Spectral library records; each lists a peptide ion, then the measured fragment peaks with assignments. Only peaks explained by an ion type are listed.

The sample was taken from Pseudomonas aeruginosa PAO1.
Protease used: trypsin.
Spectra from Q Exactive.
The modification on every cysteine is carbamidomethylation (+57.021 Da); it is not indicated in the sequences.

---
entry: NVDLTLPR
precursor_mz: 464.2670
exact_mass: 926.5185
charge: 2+
peakList:
  158.092: 247  # y1-17
  175.119: 2147  # y1
  183.149: 790  # internal-LP-28
  186.123: 9590  # a2
  197.091: 289  # b2-17
  201.123: 1532  # internal-DL-28
  211.143: 374  # internal-LP
  214.118: 2368  # b2
  229.117: 386  # internal-DL
  255.145: 3687  # y2-17
  272.172: 2925  # y2
  312.155: 659  # internal-DLT-18
  329.145: 772  # b3
  330.166: 241  # internal-DLT
  385.254: 1223  # y3
  486.302: 2505  # y4
  581.375: 262  # y5-18
  599.385: 3994  # y5
  714.414: 10000  # y6
Certainty: 0.99